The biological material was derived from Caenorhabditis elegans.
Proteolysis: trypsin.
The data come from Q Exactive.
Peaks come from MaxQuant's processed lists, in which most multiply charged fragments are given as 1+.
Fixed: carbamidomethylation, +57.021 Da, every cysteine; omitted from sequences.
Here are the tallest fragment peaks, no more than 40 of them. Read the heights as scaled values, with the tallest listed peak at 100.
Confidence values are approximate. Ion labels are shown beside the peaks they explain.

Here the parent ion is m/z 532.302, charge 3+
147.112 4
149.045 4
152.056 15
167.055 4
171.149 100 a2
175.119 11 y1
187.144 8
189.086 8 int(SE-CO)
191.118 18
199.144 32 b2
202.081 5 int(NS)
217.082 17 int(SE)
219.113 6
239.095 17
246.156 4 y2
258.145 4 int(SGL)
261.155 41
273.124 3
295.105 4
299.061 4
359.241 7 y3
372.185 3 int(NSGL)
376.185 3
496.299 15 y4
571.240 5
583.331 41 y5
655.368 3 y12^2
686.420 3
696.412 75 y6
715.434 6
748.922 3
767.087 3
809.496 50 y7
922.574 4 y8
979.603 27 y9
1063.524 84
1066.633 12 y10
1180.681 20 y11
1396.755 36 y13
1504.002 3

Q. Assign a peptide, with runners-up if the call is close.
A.
#1 VVSENSGLILSHLAR [99%]

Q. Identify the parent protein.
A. Exportin-2 (xpo-2, Q965V4), residues 700 to 714.

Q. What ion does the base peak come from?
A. mz=171.149; ion=a2; description=the first 2 residues (VV), charge 1+, minus CO

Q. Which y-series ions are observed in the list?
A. y1, y2, y3, y4, y5, y6, y7, y8, y9, y10, y11, y12 and y13.

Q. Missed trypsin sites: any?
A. Missed cleavages: none.